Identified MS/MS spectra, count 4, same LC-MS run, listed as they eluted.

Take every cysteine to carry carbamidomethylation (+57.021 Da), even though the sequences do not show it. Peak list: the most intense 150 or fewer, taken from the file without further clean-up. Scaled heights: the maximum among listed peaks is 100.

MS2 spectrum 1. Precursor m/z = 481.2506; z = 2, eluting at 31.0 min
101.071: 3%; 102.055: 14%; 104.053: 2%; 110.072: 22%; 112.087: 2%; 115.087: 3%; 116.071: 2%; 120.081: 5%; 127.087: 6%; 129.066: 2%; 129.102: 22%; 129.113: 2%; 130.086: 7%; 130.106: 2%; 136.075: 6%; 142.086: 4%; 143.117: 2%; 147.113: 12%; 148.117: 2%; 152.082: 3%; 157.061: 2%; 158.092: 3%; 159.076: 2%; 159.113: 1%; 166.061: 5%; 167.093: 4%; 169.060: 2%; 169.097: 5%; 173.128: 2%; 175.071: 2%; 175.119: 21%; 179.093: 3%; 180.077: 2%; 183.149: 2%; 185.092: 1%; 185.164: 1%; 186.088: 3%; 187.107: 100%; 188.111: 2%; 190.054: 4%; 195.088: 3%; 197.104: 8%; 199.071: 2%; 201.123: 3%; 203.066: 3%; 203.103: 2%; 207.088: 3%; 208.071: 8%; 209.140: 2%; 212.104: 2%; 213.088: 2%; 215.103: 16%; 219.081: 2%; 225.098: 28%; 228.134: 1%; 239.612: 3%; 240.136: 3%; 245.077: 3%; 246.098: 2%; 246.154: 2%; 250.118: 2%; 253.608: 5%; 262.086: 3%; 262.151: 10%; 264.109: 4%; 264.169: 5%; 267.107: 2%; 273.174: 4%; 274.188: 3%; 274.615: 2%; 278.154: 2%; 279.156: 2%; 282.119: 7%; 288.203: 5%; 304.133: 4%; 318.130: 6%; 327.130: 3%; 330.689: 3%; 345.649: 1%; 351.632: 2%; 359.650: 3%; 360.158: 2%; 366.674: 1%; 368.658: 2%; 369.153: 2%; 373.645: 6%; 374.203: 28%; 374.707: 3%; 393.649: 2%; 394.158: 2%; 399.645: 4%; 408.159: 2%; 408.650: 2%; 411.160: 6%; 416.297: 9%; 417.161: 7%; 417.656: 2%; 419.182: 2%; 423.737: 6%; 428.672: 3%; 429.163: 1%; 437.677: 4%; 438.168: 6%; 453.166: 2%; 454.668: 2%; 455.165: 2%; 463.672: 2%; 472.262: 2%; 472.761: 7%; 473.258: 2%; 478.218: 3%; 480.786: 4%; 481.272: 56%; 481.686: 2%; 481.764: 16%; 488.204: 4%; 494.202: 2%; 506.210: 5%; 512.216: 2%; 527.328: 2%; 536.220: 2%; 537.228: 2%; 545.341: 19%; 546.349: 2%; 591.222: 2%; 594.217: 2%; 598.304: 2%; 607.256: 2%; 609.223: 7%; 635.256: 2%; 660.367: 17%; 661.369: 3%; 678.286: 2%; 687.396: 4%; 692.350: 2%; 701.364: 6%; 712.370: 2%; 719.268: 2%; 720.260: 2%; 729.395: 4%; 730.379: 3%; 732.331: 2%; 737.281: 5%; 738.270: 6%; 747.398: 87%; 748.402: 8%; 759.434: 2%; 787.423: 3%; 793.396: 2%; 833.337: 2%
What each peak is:
  175.119 y1
  288.203 y2
  416.297 y3
  545.341 y4
  273.174 y4++
  660.367 y5
  330.689 y5++
  747.398 y6
  374.203 y6++
  423.737 y7++
  215.103 b2
  417.161 b4
  158.092 y1-NH3
  527.328 y4-H2O
  264.169 y4-H2O++
  729.395 y6-H2O
  730.379 y6-NH3
  187.107 a2
  175.071 SD-CO internal
  203.066 SD internal
  245.077 DE internal
  102.055 imm(E)
  112.087 imm(R-NH3)
  129.113 imm(R)
  188.111 a2 isotope
  374.707 y6++ isotope
  546.349 y4 isotope
  661.369 y5 isotope
  748.402 y6 isotope
Rank 1: DVSDEKLR
Assignment confidence: 99%
Close rivals: none

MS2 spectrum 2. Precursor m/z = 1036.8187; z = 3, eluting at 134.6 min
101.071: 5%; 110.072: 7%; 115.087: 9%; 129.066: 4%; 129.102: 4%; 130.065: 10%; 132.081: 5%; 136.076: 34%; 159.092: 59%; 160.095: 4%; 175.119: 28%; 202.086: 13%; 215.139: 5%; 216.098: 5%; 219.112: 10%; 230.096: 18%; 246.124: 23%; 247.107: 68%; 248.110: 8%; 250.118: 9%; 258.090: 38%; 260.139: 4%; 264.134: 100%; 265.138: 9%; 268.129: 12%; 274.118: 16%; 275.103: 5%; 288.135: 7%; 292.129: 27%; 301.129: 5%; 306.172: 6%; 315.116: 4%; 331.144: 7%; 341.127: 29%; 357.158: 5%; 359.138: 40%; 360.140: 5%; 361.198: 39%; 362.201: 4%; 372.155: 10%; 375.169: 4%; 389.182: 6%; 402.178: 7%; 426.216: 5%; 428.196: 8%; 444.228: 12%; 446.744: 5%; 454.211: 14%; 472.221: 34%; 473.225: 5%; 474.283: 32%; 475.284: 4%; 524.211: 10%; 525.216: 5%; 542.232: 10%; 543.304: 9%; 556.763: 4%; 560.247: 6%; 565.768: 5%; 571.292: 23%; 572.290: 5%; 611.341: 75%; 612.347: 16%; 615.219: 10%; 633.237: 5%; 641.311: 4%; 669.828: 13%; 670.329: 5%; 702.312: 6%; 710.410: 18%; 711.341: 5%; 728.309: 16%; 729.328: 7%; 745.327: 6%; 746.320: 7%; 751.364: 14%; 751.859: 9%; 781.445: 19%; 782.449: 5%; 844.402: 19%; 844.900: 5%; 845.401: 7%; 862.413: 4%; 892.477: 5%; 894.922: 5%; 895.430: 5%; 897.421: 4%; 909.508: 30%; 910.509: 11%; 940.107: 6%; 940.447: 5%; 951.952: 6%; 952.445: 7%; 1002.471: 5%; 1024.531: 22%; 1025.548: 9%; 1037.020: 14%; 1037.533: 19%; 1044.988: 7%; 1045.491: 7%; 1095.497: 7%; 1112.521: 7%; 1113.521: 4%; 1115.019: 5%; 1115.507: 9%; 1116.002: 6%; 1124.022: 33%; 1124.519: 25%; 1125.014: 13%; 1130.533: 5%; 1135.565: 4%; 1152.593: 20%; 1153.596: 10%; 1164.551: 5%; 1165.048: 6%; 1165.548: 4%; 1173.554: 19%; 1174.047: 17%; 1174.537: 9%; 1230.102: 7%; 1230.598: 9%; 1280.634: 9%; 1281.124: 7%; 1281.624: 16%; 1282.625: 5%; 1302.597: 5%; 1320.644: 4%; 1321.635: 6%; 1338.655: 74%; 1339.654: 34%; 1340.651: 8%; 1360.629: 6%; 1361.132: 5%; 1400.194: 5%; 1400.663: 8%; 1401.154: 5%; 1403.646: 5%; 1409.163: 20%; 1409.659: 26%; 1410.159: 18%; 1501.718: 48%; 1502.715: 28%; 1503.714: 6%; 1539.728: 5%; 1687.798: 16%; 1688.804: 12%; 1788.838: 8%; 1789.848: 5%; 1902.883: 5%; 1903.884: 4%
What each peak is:
  175.119 y1
  361.198 y2
  474.283 y3
  611.341 y4
  306.172 y4++
  710.410 y5
  781.445 y6
  909.508 y7
  1024.531 y8
  1152.593 y9
  1281.624 y10
  1338.655 y11
  669.828 y11++
  1501.718 y12
  751.364 y12++
  1687.798 y13
  844.402 y13++
  1788.838 y14
  894.922 y14++
  1902.883 y15
  951.952 y15++
  1044.988 y16++
  1124.022 y18++
  1173.554 y19++
  1230.102 y20++
  1280.634 y21++
  1360.629 y22++
  1409.163 y23++
  292.129 b2
  389.182 b3
  862.413 b7
  892.477 y7-NH3
  446.744 y7-NH3++
  1135.565 y9-NH3
  1320.644 y11-H2O
  1321.635 y11-NH3
  1115.019 y18-H2O++
  1115.507 y18-NH3++
  1164.551 y19-H2O++
  1400.663 y23-NH3++
  274.118 b2-H2O
  275.103 b2-NH3
  372.155 b3-NH3
  633.237 b5-NH3
  745.327 b6-H2O
  746.320 b6-NH3
  1002.471 b9-H2O
  1302.597 b11-H2O
  1403.646 b12-H2O
  101.071 a1
  264.134 a2
  215.139 TL internal
  216.098 NT internal
  230.096 PC-CO internal
  258.090 PC internal
  260.139 TW-CO internal
  288.135 TW internal
  301.129 WN internal
  341.127 PCT-H2O internal
  357.158 CTL-H2O internal
  359.138 PCT internal
  375.169 CTL internal
  402.178 TWN internal
  472.221 PCTL internal
  571.292 PCTLV internal
  110.072 imm(H)
  136.076 imm(Y)
  159.092 imm(W)
  160.095 imm(W) isotope
  265.138 a2 isotope
  360.140 PCT internal isotope
  362.201 y2 isotope
  473.225 PCTL internal isotope
  475.284 y3 isotope
  612.347 y4 isotope
  670.329 y11++ isotope
  751.859 y12++ isotope
  782.449 y6 isotope
  844.900 y13++ isotope
  845.401 y13++ 2nd isotope
  895.430 y14++ isotope
  910.509 y7 isotope
  952.445 y15++ isotope
  1045.491 y16++ isotope
  1116.002 y18-NH3++ isotope
  1124.519 y18++ isotope
  1125.014 y18++ 2nd isotope
  1153.596 y9 isotope
  1165.048 y19-H2O++ isotope
  1165.548 y19-H2O++ 2nd isotope
  1174.047 y19++ isotope
  1230.598 y20++ isotope
  1282.625 y10 isotope
  1339.654 y11 isotope
  1340.651 y11 2nd isotope
  1361.132 y22++ isotope
  1401.154 y23-NH3++ isotope
  1409.659 y23++ isotope
  1410.159 y23++ 2nd isotope
  1502.715 y12 isotope
  1503.714 y12 2nd isotope
  1688.804 y13 isotope
  1789.848 y14 isotope
  1903.884 y15 isotope
Rank 1: QYPCTLVGTWNTWYGEQDQAVHLWR
Assignment confidence: 99%
Close rivals: none

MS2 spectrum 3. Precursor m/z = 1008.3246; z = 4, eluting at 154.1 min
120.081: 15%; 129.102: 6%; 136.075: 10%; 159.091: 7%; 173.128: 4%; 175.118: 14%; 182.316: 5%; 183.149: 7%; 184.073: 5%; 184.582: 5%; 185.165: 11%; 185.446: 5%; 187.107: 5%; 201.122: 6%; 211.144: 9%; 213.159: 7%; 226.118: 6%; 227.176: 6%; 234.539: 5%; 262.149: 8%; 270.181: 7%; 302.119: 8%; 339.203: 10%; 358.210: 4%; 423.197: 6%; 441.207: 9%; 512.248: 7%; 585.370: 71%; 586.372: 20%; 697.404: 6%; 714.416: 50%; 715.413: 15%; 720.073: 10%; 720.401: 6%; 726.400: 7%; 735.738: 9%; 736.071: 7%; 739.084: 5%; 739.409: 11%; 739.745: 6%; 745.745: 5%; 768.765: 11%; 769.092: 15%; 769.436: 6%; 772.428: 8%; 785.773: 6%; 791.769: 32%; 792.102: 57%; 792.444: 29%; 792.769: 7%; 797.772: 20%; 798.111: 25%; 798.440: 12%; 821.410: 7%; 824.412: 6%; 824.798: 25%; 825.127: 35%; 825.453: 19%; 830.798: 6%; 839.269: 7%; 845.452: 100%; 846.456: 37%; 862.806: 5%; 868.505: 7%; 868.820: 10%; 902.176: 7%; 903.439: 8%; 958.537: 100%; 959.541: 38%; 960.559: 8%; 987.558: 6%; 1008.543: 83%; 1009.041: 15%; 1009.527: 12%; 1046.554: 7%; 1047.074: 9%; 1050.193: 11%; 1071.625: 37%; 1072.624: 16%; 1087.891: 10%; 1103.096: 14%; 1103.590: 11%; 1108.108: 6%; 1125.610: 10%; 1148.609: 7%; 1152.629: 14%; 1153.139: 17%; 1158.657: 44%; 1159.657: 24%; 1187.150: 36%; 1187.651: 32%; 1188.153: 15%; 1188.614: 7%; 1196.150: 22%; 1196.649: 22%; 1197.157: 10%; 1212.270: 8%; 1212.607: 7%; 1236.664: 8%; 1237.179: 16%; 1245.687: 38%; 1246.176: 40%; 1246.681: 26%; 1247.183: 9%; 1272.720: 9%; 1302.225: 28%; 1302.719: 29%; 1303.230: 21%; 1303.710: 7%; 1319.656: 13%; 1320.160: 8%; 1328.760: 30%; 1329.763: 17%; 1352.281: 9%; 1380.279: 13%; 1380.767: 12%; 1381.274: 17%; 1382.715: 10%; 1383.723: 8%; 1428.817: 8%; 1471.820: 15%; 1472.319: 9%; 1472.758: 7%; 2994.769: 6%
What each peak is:
  175.118 y1
  262.149 y2
  585.370 y5
  714.416 y6
  845.452 y7
  958.537 y8
  1071.625 y9
  1158.657 y10
  1328.760 y12
  441.207 b6
  512.248 b7
  824.412 b10
  1046.554 b21++
  1103.096 b22++
  735.738 b22+++
  1152.629 b23++
  768.765 b23+++
  1196.150 b24++
  797.772 b24+++
  1245.687 b25++
  830.798 b25+++
  1302.225 b26++
  868.505 b26+++
  1380.279 b28++
  358.210 y3-NH3
  423.197 b6-H2O
  1187.150 b24-H2O++
  1236.664 b25-H2O++
  1237.179 b25-NH3++
  1471.820 b30-NH3++
  173.128 IS-CO internal
  183.149 PI-CO internal
  185.165 LV-CO internal
  187.107 VS internal
  201.122 IS internal
  211.144 PI internal
  213.159 LV internal
  226.118 PGA internal
  227.176 LL internal
  270.181 LVG internal
  586.372 y5 isotope
  715.413 y6 isotope
  736.071 b22+++ isotope
  798.111 b24+++ isotope
  798.440 b24+++ 2nd isotope
  846.456 y7 isotope
  959.541 y8 isotope
  1072.624 y9 isotope
  1103.590 b22++ isotope
  1153.139 b23++ isotope
  1159.657 y10 isotope
  1187.651 b24-H2O++ isotope
  1188.153 b24-H2O++ 2nd isotope
  1196.649 b24++ isotope
  1197.157 b24++ 2nd isotope
  1302.719 b26++ isotope
  1303.230 b26++ 2nd isotope
  1329.763 y12 isotope
  1472.319 b30-NH3++ isotope
Rank 1: ASGPGAAAQIQEVKEQRISGLLVSVLVGLSILMEPILSR
Assignment confidence: 99%
Close rivals: none

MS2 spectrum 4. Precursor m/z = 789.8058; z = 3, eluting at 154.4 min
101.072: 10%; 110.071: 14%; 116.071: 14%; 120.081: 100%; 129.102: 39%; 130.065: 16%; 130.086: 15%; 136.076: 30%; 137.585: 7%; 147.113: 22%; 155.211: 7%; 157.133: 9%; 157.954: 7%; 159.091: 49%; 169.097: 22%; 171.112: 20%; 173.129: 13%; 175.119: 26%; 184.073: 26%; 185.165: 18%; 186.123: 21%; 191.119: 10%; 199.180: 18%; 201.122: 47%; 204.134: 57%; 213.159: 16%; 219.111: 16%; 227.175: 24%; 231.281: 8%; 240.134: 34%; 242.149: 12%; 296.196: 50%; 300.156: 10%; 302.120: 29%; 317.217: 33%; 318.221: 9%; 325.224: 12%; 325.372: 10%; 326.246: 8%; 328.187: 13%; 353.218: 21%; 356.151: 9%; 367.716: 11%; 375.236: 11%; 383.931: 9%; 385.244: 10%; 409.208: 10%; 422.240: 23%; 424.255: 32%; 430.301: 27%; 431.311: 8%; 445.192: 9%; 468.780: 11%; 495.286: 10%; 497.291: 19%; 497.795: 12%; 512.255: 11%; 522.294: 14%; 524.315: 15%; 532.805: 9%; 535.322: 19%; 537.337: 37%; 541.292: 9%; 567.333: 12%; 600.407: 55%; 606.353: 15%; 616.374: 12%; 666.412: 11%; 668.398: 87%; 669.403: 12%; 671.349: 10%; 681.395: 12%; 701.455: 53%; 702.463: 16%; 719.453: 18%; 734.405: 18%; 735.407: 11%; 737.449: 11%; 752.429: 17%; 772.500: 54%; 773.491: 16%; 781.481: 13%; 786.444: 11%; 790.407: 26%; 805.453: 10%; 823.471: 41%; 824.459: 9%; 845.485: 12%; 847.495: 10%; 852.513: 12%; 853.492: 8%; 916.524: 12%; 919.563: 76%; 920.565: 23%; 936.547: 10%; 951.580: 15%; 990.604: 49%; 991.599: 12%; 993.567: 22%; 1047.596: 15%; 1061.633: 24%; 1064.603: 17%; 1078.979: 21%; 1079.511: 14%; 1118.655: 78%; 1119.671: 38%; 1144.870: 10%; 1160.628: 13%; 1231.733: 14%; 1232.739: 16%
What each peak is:
  147.113 y1
  204.134 y2
  317.217 y3
  430.301 y4
  600.407 y6
  701.455 y7
  772.500 y8
  919.563 y9
  990.604 y10
  1061.633 y11
  1118.655 y12
  1231.733 y13
  616.374 y13++
  201.122 b2
  666.412 b7
  737.449 b8
  129.102 y1-H2O
  130.086 y1-NH3
  186.123 y2-H2O
  296.196 b3-H2O
  535.322 b6-H2O
  719.453 b8-H2O
  173.129 a2
  240.134 PAA internal
  242.149 ALG internal
  353.218 IPAA internal
  385.244 TGLL internal
  424.255 PAALA internal
  537.337 PAALAL internal
  120.081 imm(F)
  318.221 y3 isotope
  702.463 y7 isotope
  920.565 y9 isotope
  991.599 y10 isotope
  1232.739 y13 isotope
Rank 1: LSIPAALALGSAALGAAFATGLLLGK
Assignment confidence: 99%
Close rivals: none

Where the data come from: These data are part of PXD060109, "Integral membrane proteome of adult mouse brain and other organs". Sample: Mus musculus. Recorded for this sample: genotype: wild type; material: heart; extract: integral membrane fraction (carbonate-extracted); time: adult. Protein digestion was performed with trypsin.